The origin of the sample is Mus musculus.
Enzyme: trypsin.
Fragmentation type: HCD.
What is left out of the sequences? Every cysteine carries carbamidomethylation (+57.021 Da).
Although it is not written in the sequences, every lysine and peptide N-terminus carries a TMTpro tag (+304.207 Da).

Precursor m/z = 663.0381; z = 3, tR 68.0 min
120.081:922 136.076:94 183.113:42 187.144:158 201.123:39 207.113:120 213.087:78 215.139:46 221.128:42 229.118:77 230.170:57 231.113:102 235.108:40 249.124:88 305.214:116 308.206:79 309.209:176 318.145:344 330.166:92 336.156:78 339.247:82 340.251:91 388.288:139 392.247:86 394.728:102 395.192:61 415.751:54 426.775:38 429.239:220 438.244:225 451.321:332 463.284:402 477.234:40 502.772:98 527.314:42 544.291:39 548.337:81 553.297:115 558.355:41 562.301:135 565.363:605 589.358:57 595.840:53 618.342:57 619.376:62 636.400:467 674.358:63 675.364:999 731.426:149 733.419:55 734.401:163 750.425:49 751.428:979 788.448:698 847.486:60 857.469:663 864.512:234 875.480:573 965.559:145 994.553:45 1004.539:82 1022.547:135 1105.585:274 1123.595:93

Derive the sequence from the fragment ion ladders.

For precursor m/z 663.0381 and charge 3+: neutral mass 1986.092 Da.

y ladder as read from the C-terminus, with water plus a proton (19.018) as the base:
y1 451.321: +432.303 = K(+304.21)
y2 565.363: +114.042 = N
y3 636.400: +71.037 = A
y4 751.428: +115.028 = D
y5 864.512: +113.084 = L/I
y6 965.559: +101.047 = T
How far from the last y ion to MH+? 1021.54 = an unread stretch

b ions, from the N-terminus, starting at a proton (1.007):
b1 392.247: +391.240 = S with the terminal +304.21
b2 463.284: +71.037 = A
b4 675.364: +212.080 = a gap (could be D + P, in either order)
b5 788.448: +113.084 = L/I
b6 875.480: +87.032 = S
b7 1022.547: +147.067 = F
b8 1123.595: +101.048 = T

Sequence with mass gaps: SA<gap 212.080>LSFTLDANK. Any L could be I.

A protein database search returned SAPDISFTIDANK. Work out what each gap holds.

212.080 = PD (calculated 212.080)
Calculated mass 1986.092 Da; observed 1986.092 Da.

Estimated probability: 0.99
Peaks accounted for:
- 120.08: Imm-F
- 183.11: internal-IS-H2O
- 187.14: internal-TI-CO
- 201.12: internal-IS
- 207.11: internal-SF-CO
- 213.09: internal-PD
- 215.14: internal-TI
- 221.13: internal-FT-CO
- 229.12: internal-DI
- 231.11: internal-FT-H2O
- 235.11: internal-SF
- 249.12: internal-FT
- 305.21: intact tag
- 318.15: internal-SFT-H2O
- 330.17: internal-TID
- 336.16: internal-SFT
- 392.25: b1
- 451.32: y1
- 463.28: b2
- 477.23: internal-FTID
- 548.34: y2-NH3
- 565.36: y2
- 619.38: y3-NH3
- 636.40: y3
- 675.36: b4
- 733.42: y4-H2O
- 734.40: y4-NH3
- 751.43: y4
- 788.45: b5
- 847.49: y5-NH3
- 857.47: b6-H2O
- 864.51: y5
- 875.48: b6
- 965.56: y6
- 994.55: a7
- 1004.54: b7-H2O
- 1022.55: b7
- 1105.59: b8-H2O
- 1123.60: b8